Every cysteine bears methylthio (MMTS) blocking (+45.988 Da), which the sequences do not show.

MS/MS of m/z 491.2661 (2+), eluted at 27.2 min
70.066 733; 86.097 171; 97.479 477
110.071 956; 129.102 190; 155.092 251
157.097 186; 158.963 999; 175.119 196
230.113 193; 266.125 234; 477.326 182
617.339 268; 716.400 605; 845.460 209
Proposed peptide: HQVGAINSR 90%
Modified residues: none; Theoretical neutral mass: 980.5152 Da; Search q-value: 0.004; Source protein: Telomere length regulator protein RIF1 (RIF1, P29539); Protein's organism: Saccharomyces cerevisiae; Precursor neutral mass: 980.518 Da; Order taken from the database: H1-Q2, G4-S8
Labelled peaks:
86.097 immonium L/I
110.071 immonium H
129.102 internal VG-CO
157.097 internal VG
175.119 y(1)
266.125 b(2)
617.339 y(6)
716.400 y(7)

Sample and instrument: The origin of the sample is Saccharomyces cerevisiae. Recorded for this sample: material: whole cell lysate, affinity pulldown eluate; medium: YPD; time: mid-exponential phase. Cleaved with trypsin. MS used: Q Exactive.